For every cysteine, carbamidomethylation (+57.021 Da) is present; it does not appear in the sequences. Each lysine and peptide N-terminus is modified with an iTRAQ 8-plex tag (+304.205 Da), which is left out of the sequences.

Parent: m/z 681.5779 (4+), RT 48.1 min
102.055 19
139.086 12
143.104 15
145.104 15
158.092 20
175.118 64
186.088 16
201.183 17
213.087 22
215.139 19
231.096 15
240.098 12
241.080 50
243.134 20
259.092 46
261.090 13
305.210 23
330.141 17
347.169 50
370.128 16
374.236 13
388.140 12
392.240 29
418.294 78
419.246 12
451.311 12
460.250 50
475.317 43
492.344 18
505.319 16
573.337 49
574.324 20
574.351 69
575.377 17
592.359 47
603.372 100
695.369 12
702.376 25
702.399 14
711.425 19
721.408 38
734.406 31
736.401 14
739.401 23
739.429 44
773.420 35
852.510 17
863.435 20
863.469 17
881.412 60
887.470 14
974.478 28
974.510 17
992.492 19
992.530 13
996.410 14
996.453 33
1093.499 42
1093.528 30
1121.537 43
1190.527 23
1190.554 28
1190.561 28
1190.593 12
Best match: LGQMEEELEEEQSNAELLGDR
Estimated confidence: 0.99
Elemental formula: C105[13C]7H183N30[15N]O45S | Theoretical neutral mass: 2722.2910 Da | Precursor mass error: -3.1 ppm | Backbone bonds with an ion: 15 of 20 | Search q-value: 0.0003 | From protein: Myosin heavy chain 14 (MYH14, A0ABI8A7B1) | Species: Felis catus | Neutral mass: 2722.282 Da
Peak identities: 102.055 [imm E] | 158.092 [y1-NH3] | 175.118 [y1] | 305.210 [whole tag] | 330.141 [y3-NH3] | 347.169 [y3] | 418.294 [b1] | 460.250 [y4] | 475.317 [b2] | 573.337 [y5] | 575.377 [a3] | 603.372 [b3] | 702.376 [y6] | 734.406 [b4] | 773.420 [y7] | 863.469 [b5] | 887.470 [y8] | 974.478 [y9] | 992.492 [b6] | 1121.537 [b7]
Looks chimeric with: SISFIPPDGEFELMR [z=3] - 592.359 [b3] | 739.429 [b4] | 852.510 [b5] | 881.412 [y7] | 1093.499 [y9] | 1190.554 [y10]

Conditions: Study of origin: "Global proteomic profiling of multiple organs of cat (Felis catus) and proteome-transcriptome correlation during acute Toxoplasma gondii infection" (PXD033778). The analysed material came from Felis catus. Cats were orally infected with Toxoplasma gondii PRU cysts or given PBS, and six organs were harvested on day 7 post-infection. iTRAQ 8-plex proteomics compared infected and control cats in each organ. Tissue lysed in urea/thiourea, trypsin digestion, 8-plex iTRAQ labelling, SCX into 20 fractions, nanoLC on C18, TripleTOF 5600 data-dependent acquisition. Sample details: time: 7 days post-infection. Digestion was done with trypsin. Measured on TripleTOF 5600.